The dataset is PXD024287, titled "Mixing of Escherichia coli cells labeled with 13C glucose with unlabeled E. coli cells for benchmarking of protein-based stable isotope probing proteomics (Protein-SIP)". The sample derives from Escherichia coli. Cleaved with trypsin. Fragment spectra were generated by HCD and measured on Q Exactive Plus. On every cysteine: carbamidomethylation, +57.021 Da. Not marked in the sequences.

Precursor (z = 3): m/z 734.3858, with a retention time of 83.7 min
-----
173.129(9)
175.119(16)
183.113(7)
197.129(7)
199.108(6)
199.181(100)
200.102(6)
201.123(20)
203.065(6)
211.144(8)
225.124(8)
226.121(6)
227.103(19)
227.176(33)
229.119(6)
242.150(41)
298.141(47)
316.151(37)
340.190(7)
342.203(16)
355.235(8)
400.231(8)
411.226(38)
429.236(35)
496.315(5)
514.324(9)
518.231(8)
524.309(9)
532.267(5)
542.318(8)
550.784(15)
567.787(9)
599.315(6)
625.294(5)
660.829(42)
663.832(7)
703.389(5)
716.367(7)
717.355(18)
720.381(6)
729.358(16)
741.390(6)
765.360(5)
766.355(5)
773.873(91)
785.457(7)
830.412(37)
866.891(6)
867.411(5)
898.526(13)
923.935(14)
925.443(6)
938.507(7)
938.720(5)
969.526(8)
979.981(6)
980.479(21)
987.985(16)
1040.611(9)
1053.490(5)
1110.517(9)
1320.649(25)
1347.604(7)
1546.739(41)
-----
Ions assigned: 518.231 is y5, 925.443 is y8, 1053.490 is y10, 1110.517 is y11, 1320.649 is y13, 660.829 is y13^2, 1546.739 is y15, 773.873 is y15^2, 830.412 is y16^2, 987.985 is y19^2, 227.176 is b2, 342.203 is b3, 429.236 is b4, 542.318 is b5, 765.360 is y15-17^2, 411.226 is b4-18, 524.309 is b5-18, 199.181 is a2, 514.324 is a5, 173.129 is internal-SI-28, 183.113 is internal-SI-18, 199.108 is internal-PE-28, 201.123 is internal-SI, 203.065 is internal-DS, 211.144 is internal-IP, 227.103 is internal-PE, 229.119 is internal-ID, 298.141 is internal-PEA, 316.151 is internal-IDS, 340.190 is internal-IPE
Potential peptides:
  LIDSIIPEPLGGAHRNPEAMA [very high]
Modifications: none | Precursor mass error: +2.1 ppm | Bonds covered: 10 of 20 | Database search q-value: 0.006 | Organism: Escherichia coli | Termini: one end was not made by the enzyme | Order not shown by the fragments: P7-E8, P9-L10, G12-A13, H14-N16, P17-A21